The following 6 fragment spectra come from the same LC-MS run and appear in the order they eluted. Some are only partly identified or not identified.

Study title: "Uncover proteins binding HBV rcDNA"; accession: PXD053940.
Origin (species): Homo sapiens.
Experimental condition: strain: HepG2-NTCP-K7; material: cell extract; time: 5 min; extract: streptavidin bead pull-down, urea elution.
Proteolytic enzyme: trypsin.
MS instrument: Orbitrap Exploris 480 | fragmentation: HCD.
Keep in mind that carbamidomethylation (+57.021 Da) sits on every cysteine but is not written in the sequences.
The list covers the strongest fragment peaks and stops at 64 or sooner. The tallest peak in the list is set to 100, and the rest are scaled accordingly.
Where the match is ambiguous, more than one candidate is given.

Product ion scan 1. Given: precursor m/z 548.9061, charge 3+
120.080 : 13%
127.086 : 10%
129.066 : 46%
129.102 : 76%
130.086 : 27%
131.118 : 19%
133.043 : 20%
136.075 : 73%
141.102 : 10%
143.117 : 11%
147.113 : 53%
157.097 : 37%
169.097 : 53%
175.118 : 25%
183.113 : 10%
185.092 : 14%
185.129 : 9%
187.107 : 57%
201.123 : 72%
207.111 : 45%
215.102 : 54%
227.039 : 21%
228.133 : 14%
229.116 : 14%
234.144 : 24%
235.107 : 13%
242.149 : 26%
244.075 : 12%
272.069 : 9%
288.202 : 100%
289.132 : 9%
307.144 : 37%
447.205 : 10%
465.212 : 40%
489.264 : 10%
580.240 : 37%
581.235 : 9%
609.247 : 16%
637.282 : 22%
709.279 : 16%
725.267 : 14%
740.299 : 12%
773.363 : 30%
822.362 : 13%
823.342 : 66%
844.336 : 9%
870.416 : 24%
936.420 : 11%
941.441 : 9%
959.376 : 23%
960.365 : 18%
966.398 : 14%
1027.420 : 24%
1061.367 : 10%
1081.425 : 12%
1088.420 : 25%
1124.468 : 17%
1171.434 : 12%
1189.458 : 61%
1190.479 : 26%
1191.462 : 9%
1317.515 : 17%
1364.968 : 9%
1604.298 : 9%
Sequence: VDIQTEDLEDGTCK with a sodium ion in place of a proton (+21.982 Da) (unlocalised), high
Species: Homo sapiens
Fragment matches:
120.080 : 13% = n/a
127.086 : 10% = n/a
129.066 : 46% = n/a
129.102 : 76% = y1-H2O
130.086 : 27% = y1-NH3
131.118 : 19% = n/a
133.043 : 20% = imm. C(cam)
136.075 : 73% = n/a
141.102 : 10% = n/a
143.117 : 11% = n/a
147.113 : 53% = y1
157.097 : 37% = n/a
169.097 : 53% = n/a
175.118 : 25% = n/a
183.113 : 10% = n/a
185.092 : 14% = n/a
185.129 : 9% = n/a
187.107 : 57% = a2
201.123 : 72% = n/a
207.111 : 45% = n/a
215.102 : 54% = b2
227.039 : 21% = n/a
228.133 : 14% = n/a
229.116 : 14% = n/a
234.144 : 24% = n/a
235.107 : 13% = n/a
242.149 : 26% = n/a
244.075 : 12% = n/a
272.069 : 9% = n/a
288.202 : 100% = n/a
289.132 : 9% = y2-H2O
307.144 : 37% = y2
447.205 : 10% = y4-H2O
465.212 : 40% = y4
489.264 : 10% = n/a
580.240 : 37% = y5
581.235 : 9% = n/a
609.247 : 16% = n/a
637.282 : 22% = n/a
709.279 : 16% = y6
725.267 : 14% = n/a
740.299 : 12% = n/a
773.363 : 30% = n/a
822.362 : 13% = y7
823.342 : 66% = b7
844.336 : 9% = n/a
870.416 : 24% = n/a
936.420 : 11% = b8
941.441 : 9% = n/a
959.376 : 23% = y8
960.365 : 18% = n/a
966.398 : 14% = n/a
1027.420 : 24% = n/a
1061.367 : 10% = n/a
1081.425 : 12% = n/a
1088.420 : 25% = y9
1124.468 : 17% = n/a
1171.434 : 12% = y10-H2O
1189.458 : 61% = y10
1190.479 : 26% = n/a
1191.462 : 9% = n/a
1317.515 : 17% = y11
1364.968 : 9% = n/a
1604.298 : 9% = n/a

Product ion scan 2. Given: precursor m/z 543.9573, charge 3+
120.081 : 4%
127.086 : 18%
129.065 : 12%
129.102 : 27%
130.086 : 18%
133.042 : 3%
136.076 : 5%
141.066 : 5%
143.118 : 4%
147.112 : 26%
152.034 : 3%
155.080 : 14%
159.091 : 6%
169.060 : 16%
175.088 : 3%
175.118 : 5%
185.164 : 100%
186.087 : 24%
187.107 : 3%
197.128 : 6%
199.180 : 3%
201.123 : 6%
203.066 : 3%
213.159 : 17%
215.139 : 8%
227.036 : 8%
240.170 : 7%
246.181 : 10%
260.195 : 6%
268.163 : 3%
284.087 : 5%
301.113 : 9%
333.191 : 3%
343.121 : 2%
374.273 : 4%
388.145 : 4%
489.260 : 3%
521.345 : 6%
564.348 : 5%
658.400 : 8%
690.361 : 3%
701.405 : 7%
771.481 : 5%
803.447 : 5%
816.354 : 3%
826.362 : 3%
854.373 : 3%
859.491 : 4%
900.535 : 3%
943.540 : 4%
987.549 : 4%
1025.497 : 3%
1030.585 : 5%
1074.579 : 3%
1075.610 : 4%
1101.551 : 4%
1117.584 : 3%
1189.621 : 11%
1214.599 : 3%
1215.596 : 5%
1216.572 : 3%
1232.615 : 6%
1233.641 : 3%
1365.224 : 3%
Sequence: unknown

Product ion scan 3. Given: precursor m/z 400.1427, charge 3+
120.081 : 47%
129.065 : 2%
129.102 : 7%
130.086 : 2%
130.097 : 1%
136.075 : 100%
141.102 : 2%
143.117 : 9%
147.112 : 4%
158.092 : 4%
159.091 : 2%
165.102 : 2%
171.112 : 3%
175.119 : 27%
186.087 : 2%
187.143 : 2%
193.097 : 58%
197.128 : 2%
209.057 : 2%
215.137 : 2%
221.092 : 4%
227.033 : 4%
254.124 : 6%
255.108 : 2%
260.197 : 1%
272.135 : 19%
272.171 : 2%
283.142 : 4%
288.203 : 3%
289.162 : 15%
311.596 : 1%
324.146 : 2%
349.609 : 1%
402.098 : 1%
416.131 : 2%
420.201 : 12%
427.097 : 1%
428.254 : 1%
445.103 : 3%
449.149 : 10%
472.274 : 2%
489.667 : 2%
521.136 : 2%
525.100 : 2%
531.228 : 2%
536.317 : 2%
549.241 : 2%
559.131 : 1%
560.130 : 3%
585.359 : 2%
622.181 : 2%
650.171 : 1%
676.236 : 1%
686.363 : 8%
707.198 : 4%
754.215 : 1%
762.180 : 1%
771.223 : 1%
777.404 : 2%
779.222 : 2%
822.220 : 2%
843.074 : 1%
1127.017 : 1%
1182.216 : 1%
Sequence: GYFDEEMNR, carrying a calcium ion in place of two protons (+37.947 Da) at an undetermined site, high
Fragment matches:
120.081 : 47% = imm. F
129.065 : 2% = n/a
129.102 : 7% = n/a
130.086 : 2% = n/a
130.097 : 1% = n/a
136.075 : 100% = imm. Y
141.102 : 2% = n/a
143.117 : 9% = n/a
147.112 : 4% = n/a
158.092 : 4% = y1-NH3
159.091 : 2% = n/a
165.102 : 2% = n/a
171.112 : 3% = n/a
175.119 : 27% = y1
186.087 : 2% = n/a
187.143 : 2% = n/a
193.097 : 58% = a2
197.128 : 2% = n/a
209.057 : 2% = n/a
215.137 : 2% = n/a
221.092 : 4% = b2
227.033 : 4% = n/a
254.124 : 6% = n/a
255.108 : 2% = n/a
260.197 : 1% = n/a
272.135 : 19% = y2-NH3
272.171 : 2% = n/a
283.142 : 4% = n/a
288.203 : 3% = n/a
289.162 : 15% = y2
311.596 : 1% = n/a
324.146 : 2% = n/a
349.609 : 1% = n/a
402.098 : 1% = n/a
416.131 : 2% = y6^2
420.201 : 12% = y3
427.097 : 1% = n/a
428.254 : 1% = n/a
445.103 : 3% = n/a
449.149 : 10% = n/a
472.274 : 2% = n/a
489.667 : 2% = y7^2
521.136 : 2% = b4
525.100 : 2% = n/a
531.228 : 2% = y4-H2O
536.317 : 2% = n/a
549.241 : 2% = y4
559.131 : 1% = internal FD(+37.95)EE
560.130 : 3% = n/a
585.359 : 2% = n/a
622.181 : 2% = a5
650.171 : 1% = b5
676.236 : 1% = n/a
686.363 : 8% = n/a
707.198 : 4% = n/a
754.215 : 1% = n/a
762.180 : 1% = n/a
771.223 : 1% = n/a
777.404 : 2% = n/a
779.222 : 2% = b6
822.220 : 2% = n/a
843.074 : 1% = n/a
1127.017 : 1% = n/a
1182.216 : 1% = n/a

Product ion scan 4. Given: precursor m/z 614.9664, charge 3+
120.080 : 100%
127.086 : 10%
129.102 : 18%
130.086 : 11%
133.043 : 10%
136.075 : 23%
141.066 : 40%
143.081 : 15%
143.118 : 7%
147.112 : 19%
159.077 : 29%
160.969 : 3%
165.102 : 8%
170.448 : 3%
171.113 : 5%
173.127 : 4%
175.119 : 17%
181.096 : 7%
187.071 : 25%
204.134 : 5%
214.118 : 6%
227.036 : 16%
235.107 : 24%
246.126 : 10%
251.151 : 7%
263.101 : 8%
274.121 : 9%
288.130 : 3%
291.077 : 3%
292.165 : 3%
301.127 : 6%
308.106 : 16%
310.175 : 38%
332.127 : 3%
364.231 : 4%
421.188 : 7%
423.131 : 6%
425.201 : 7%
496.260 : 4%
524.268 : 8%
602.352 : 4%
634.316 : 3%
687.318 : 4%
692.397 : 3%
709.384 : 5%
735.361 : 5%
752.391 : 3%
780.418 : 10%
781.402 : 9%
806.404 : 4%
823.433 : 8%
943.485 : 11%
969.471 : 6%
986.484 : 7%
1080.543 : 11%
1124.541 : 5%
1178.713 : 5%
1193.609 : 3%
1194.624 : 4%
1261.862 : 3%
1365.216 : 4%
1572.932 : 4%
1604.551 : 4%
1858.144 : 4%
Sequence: unassigned

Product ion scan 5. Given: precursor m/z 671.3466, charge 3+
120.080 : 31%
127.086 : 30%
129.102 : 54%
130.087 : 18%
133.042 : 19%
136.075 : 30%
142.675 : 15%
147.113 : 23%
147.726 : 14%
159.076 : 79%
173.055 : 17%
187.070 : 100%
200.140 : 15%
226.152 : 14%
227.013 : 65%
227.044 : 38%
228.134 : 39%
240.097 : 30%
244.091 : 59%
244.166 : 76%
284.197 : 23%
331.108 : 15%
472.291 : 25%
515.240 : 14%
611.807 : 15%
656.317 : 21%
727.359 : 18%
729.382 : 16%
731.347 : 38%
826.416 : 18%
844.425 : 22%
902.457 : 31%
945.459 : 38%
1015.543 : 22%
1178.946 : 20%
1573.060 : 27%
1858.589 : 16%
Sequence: DAGEGLLAVQITDQEGK(+43.01)PK, high
Precursor mass error: -2.1 ppm | Bond coverage: 11 of 18 | Species: Homo sapiens
Fragment matches:
120.080 : 31% = n/a
127.086 : 30% = n/a
129.102 : 54% = y1-H2O
130.087 : 18% = y1-NH3
133.042 : 19% = n/a
136.075 : 30% = n/a
142.675 : 15% = n/a
147.113 : 23% = y1
147.726 : 14% = n/a
159.076 : 79% = a2
173.055 : 17% = n/a
187.070 : 100% = b2
200.140 : 15% = n/a
226.152 : 14% = y2-H2O
227.013 : 65% = n/a
227.044 : 38% = n/a
228.134 : 39% = y4-NH3^2
240.097 : 30% = n/a
244.091 : 59% = b3
244.166 : 76% = y2
284.197 : 23% = internal GLL
331.108 : 15% = n/a
472.291 : 25% = y4
515.240 : 14% = n/a
611.807 : 15% = n/a
656.317 : 21% = b7
727.359 : 18% = b8
729.382 : 16% = y6
731.347 : 38% = n/a
826.416 : 18% = b9
844.425 : 22% = y7
902.457 : 31% = n/a
945.459 : 38% = y8
1015.543 : 22% = n/a
1178.946 : 20% = n/a
1573.060 : 27% = n/a
1858.589 : 16% = n/a

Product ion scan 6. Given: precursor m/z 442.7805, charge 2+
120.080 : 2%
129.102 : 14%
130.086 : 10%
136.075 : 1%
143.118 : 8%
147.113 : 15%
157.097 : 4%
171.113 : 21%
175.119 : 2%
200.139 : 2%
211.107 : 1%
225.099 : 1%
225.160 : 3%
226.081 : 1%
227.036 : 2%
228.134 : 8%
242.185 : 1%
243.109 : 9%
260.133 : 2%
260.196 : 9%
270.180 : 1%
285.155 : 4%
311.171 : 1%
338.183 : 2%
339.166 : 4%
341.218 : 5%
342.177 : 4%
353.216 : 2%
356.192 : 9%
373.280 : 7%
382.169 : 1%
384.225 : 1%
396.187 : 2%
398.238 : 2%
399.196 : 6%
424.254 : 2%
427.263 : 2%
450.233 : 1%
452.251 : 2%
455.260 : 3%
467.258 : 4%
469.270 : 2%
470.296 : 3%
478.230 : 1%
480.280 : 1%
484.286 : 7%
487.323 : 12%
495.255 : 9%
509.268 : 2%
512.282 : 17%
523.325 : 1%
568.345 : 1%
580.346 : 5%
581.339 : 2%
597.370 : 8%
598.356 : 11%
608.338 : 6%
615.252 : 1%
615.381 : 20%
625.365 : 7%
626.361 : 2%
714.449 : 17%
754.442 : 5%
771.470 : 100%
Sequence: IGVQNLLK, very high
Precursor mass error: -3.0 ppm | Bond coverage: 7 of 7 | Species: Homo sapiens
Fragment matches:
120.080 : 2% = n/a
129.102 : 14% = y1-H2O
130.086 : 10% = y1-NH3
136.075 : 1% = n/a
143.118 : 8% = a2
147.113 : 15% = y1
157.097 : 4% = internal GV
171.113 : 21% = b2
175.119 : 2% = n/a
200.139 : 2% = internal VQ-CO
211.107 : 1% = n/a
225.099 : 1% = n/a
225.160 : 3% = n/a
226.081 : 1% = n/a
227.036 : 2% = n/a
228.134 : 8% = internal VQ
242.185 : 1% = a3
243.109 : 9% = internal QN
260.133 : 2% = n/a
260.196 : 9% = y2
270.180 : 1% = b3
285.155 : 4% = internal GVQ
311.171 : 1% = n/a
338.183 : 2% = n/a
339.166 : 4% = n/a
341.218 : 5% = internal NLL
342.177 : 4% = internal VQN
353.216 : 2% = n/a
356.192 : 9% = internal QNL
373.280 : 7% = y3
382.169 : 1% = n/a
384.225 : 1% = n/a
396.187 : 2% = n/a
398.238 : 2% = b4
399.196 : 6% = internal GVQN
424.254 : 2% = n/a
427.263 : 2% = n/a
450.233 : 1% = n/a
452.251 : 2% = n/a
455.260 : 3% = internal VQNL
467.258 : 4% = n/a
469.270 : 2% = n/a
470.296 : 3% = y4-NH3
478.230 : 1% = n/a
480.280 : 1% = n/a
484.286 : 7% = a5
487.323 : 12% = y4
495.255 : 9% = b5-NH3
509.268 : 2% = n/a
512.282 : 17% = b5
523.325 : 1% = n/a
568.345 : 1% = n/a
580.346 : 5% = n/a
581.339 : 2% = n/a
597.370 : 8% = a6
598.356 : 11% = y5-NH3
608.338 : 6% = b6-NH3
615.252 : 1% = n/a
615.381 : 20% = y5
625.365 : 7% = b6
626.361 : 2% = n/a
714.449 : 17% = y6
754.442 : 5% = y7-NH3
771.470 : 100% = y7